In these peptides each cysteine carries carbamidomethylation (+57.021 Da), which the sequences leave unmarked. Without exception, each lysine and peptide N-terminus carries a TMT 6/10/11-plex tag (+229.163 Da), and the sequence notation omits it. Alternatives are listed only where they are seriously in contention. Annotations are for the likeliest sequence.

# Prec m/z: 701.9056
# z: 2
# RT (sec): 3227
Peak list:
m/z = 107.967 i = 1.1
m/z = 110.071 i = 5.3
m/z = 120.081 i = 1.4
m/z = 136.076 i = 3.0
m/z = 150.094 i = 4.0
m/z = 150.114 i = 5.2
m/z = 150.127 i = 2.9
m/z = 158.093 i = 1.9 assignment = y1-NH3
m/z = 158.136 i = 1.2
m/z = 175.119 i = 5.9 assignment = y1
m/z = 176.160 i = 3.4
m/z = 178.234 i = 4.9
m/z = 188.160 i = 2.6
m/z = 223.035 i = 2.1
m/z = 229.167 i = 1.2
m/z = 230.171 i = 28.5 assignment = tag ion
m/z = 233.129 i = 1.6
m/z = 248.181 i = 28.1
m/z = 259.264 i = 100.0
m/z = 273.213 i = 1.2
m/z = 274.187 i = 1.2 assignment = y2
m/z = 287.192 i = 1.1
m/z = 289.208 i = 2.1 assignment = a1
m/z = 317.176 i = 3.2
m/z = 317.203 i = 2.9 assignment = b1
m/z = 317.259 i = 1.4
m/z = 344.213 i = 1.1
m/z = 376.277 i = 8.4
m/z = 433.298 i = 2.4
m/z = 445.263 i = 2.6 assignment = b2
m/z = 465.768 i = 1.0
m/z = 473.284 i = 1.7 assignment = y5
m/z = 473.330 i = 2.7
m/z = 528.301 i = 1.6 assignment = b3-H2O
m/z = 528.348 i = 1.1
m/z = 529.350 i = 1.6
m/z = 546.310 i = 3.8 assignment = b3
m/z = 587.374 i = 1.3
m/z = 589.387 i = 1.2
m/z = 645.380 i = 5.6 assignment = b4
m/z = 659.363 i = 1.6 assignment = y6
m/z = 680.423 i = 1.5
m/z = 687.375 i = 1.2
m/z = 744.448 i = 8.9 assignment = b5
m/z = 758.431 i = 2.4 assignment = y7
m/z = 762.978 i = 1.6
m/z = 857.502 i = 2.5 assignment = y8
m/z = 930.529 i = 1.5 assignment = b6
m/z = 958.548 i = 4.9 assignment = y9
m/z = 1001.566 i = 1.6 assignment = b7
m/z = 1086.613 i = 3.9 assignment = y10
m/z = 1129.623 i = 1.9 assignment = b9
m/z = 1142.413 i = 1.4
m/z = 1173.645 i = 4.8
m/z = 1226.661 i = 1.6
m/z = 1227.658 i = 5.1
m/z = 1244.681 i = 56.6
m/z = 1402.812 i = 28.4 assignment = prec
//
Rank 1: SQTVVWAAGVR (confidence 0.99)
Modified residues: only the fixed ones
Formula: C60[13C]4H104N17[15N]O17
Monoisotopic mass: 1401.7931 Da
Explained intensity: 30%
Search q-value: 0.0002
From protein: NADH dehydrogenase-like protein YumB (yumB, O05267)
Species: Bacillus subtilis
Precursor neutral mass: 1401.797 Da

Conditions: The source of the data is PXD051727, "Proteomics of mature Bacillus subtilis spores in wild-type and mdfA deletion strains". The sample analysed here came from Bacillus subtilis PY79. Proteins were digested with trypsin. The instrument was Orbitrap Fusion.